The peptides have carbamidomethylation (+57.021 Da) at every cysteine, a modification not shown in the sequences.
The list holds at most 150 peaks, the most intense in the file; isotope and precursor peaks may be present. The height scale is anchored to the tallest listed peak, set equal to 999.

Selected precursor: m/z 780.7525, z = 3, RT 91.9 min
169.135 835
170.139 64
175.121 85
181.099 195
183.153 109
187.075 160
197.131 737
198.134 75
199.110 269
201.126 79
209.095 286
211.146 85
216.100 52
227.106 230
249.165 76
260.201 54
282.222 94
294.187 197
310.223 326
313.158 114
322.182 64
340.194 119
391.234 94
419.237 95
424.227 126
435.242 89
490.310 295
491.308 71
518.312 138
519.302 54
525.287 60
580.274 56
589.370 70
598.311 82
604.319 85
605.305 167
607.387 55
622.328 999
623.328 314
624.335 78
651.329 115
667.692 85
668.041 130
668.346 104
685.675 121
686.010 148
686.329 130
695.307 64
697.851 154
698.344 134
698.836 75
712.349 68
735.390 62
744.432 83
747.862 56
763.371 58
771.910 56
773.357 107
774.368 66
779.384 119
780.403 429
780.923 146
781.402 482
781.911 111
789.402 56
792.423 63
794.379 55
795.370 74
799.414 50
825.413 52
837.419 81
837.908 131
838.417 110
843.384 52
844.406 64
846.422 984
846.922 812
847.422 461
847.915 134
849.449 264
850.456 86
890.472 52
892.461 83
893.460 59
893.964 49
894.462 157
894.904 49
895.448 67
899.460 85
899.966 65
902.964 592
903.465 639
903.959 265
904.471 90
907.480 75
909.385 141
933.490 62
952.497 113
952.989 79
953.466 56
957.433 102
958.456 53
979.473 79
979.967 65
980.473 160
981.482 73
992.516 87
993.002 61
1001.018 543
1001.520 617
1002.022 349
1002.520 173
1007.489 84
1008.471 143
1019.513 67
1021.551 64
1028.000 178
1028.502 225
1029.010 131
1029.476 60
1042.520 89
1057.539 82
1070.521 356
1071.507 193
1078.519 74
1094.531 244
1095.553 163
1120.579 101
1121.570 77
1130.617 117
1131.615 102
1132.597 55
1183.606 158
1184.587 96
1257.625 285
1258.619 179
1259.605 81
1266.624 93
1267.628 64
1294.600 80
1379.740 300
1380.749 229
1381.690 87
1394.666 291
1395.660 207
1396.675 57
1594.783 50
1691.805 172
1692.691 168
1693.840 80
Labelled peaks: y3 +NYK 424.227, y5 +PT 622.328, y6 +I 735.390, y7 +G 792.423, y8 +G 849.449, y9 +M 980.473, y10 +N 1094.531, y12 +HY 1394.666, y14 +TV 1594.783, y15 +P 1691.805, y15^2+ 846.422, y16^2+ +L 902.964, y17^2+ +V 952.497, y18^2+ +P 1001.018, y19^2+ +I 1057.539, b2 +EP 227.106, b3 +I 340.194, y5-H2O 604.319, y5-NH3 605.305, y15-H2O^2+ 837.419, y15-NH3^2+ 837.908, y16-NH3^2+ 894.462, y18-NH3^2+ 992.516, b2-H2O 209.095, b3-H2O 322.182, b4-H2O 419.237, b17-H2O^2+ 899.460, b19-NH3^2+ 1007.489, a2 199.110, internal-PVLPTV 607.387, y5 isotope 623.328, y5 2nd isotope 624.335, y15^2+ isotope 846.922, y15^2+ 2nd isotope 847.422, y8 isotope 850.456, b17-H2O^2+ isotope 899.966, y16^2+ isotope 903.465, y16^2+ 2nd isotope 903.959, y9 isotope 981.482, y18^2+ isotope 1001.520, y18^2+ 2nd isotope 1002.022, y18^2+ 3rd isotope 1002.520, y12 isotope 1395.660, y12 2nd isotope 1396.675
Likeliest peptide: EPIPVLPTVHYNMGGIPTNYK
Probability: 99%
Elemental formula: C108H166N26O30S | Precursor mass error: +15.9 ppm | Explained intensity: 45% | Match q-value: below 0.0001 | Taxon: Homo sapiens | Neutral mass: 2339.236 Da

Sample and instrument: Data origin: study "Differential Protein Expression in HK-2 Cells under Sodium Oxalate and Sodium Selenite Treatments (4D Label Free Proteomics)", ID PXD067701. In terms of species, the sample is from Homo sapiens. Sample details: strain: HK-2; material: cells; treatment: sodium oxalate. The digesting enzyme was trypsin. The instrument in this experiment was Q Exactive; ions were fragmented by HCD.